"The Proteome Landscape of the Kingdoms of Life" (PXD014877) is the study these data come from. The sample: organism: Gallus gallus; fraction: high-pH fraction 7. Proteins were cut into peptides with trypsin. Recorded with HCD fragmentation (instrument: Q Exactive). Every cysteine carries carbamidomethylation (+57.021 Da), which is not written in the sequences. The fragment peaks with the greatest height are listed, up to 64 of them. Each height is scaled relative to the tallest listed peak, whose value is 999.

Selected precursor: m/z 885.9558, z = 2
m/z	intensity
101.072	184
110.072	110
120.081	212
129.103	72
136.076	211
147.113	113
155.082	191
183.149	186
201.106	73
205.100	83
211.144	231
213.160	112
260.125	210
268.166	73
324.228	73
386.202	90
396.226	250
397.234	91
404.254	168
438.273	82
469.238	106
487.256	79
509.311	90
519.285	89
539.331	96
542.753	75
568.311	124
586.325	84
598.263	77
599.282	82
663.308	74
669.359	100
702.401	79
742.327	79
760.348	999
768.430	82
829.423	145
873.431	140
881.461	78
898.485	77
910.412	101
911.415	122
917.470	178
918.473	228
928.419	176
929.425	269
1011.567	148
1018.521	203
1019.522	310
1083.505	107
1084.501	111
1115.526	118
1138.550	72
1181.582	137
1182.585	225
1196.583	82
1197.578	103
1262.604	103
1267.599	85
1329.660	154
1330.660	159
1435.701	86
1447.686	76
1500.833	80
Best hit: PLLNAFNQIPGSENEK (0.99)
PTMs: none; Molecular formula: C78H123N21O26; Monoisotopic mass: 1769.8948 Da; Mass error: +1.3 ppm; Protein: THO complex subunit 1 (THOC1, A0A1L1RME0); Species: Gallus gallus
Fragment ions:
101.072 → immonium Q
120.081 → immonium F
129.103 → y1-H2O
147.113 → y1
183.149 → a2
211.144 → b2
268.166 → int IPG
324.228 → b3
396.226 → int QIPG
438.273 → b4
509.311 → b5
760.348 → y7
873.431 → y8
881.461 → b8-NH3
898.485 → b8
1011.567 → b9
1115.526 → y10
1262.604 → y11
1447.686 → y13